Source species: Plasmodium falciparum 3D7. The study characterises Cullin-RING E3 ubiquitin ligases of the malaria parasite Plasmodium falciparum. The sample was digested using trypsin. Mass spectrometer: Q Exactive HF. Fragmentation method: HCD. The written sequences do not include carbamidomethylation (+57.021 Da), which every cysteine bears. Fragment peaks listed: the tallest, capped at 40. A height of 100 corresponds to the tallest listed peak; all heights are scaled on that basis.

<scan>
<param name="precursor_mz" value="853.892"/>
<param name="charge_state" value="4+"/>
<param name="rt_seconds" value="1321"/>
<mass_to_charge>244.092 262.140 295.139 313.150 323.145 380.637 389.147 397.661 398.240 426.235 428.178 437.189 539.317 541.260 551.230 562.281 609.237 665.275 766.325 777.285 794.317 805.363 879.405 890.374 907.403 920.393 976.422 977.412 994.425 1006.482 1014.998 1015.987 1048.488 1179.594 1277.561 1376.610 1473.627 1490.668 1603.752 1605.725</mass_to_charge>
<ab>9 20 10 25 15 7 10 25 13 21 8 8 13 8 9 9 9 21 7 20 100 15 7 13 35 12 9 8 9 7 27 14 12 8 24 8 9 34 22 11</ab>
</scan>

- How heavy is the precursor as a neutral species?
  Computed: 3411.539 Da. Method: (m/z − 1.00728) × 4.

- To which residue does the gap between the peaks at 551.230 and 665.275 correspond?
  The separation is 114.045, consistent with asparagine (N) at residue mass 114.043.

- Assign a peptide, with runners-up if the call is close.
  NAHNNNEISSSTDPTNIINVNDKDNENSVDK, 0.99

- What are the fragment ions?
  794.317 b7; 907.403 b8; 1490.668 y13; 1014.998 y18²⁺; 313.150 internal-PTN; 397.661 b7²⁺; 1277.561 y11; 1603.752 y14; 426.235 internal-PTNI; 665.275 b6; 777.285 b7-NH3; 262.140 y2; 805.363 y7; 323.145 b3; 890.374 b8-NH3; 539.317 internal-PTNII; 1048.488 y9; 920.393 y8; 1605.725 y29-NH3²⁺; 389.147 b7-NH3²⁺; 295.139 internal-PTN-H2O; 1473.627 y13-NH3; 976.422 b9-H2O; 244.092 internal-NE; 994.425 b9; 551.230 b5; 562.281 y5; 977.412 b9-NH3; 428.178 internal-DPTN; 1376.610 y12; 437.189 b4; 1006.482 y18-NH3²⁺; 879.405 a8; 766.325 a7

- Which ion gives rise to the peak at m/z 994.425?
  m/z: 994.425 | Ion: b9 | Description: the first 9 residues (NAHNNNEIS), charge 1+

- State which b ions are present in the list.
  b3, b4, b5, b6, b7, b8 and b9.

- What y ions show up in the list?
  y2, y5, y7, y8, y9, y11, y12, y13, y14 and y18.